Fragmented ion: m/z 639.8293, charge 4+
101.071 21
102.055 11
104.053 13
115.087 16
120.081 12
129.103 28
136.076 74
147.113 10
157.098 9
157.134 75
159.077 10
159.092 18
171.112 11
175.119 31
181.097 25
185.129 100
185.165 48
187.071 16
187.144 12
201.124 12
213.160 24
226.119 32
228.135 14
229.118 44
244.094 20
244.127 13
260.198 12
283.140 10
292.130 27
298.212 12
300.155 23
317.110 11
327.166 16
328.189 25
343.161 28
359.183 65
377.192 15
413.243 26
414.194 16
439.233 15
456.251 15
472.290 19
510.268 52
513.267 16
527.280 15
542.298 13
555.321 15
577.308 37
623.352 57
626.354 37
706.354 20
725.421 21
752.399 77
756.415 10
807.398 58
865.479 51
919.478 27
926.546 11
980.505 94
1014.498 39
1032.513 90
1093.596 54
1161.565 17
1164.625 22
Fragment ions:
- imm(Q), 101.071
- imm(E), 102.055
- imm(W), 159.092
- y1, 175.119
- a2, 185.165
- b2, 213.160
- internal-GAV, 228.135
- internal-DGA, 244.094
- internal-LDA, 300.155
- internal-PQT, 327.166
- b3, 328.189
- internal-DGAV, 343.161
- y2-18, 359.183
- y2, 377.192
- b5, 456.251
- b6, 555.321
- y4, 577.308
- b7, 626.354
- y5, 706.354
- b8, 725.421
- y6, 807.398
- y8-18, 1014.498
- y8, 1032.513
- y9, 1161.565
Matches: {"VLDGAVAVLDAQSGVEPQTETVW(ox)R": "highly likely, 90%"}
Modified residues: oxidation on W23 | Molecular formula: C111H178N30O39 | Monoisotopic mass: 2555.2867 Da | Precursor mass error: +0.5 ppm | Bond coverage: 13 of 23 | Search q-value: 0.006 | Precursor neutral mass: 2555.288 Da

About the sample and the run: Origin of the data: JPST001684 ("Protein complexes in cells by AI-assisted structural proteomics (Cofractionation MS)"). Sample source (organism): Bacillus subtilis subsp. subtilis str. 168. Proteolysis was carried out with trypsin. Acquisition instrument: Q Exactive.